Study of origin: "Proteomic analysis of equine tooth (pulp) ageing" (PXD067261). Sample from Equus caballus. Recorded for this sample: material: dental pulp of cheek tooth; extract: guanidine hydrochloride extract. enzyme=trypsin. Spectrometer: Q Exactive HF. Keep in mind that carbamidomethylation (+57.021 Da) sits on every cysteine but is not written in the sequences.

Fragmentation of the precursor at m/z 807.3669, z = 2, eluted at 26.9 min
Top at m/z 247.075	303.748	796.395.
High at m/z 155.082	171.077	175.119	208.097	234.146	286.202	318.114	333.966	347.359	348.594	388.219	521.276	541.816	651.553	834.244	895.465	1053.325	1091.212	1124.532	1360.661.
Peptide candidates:
1. MDATANDVTNDRYK (good, 90%)
Modifications: none
Calculated mass: 1612.7151 Da
Explained intensity: 33%
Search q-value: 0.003
Source protein: Protein disulfide-isomerase (PDIA4, F6WGL8)
Residues: 1186-1199
Species: Equus caballus
Order taken from the database: M1-D2, T4-A5, N6-D7, T9-K14
Assigned peaks: 247.075 [b2], 318.114 [b3], 796.395 [y6], 895.465 [y7], 1124.532 [y9]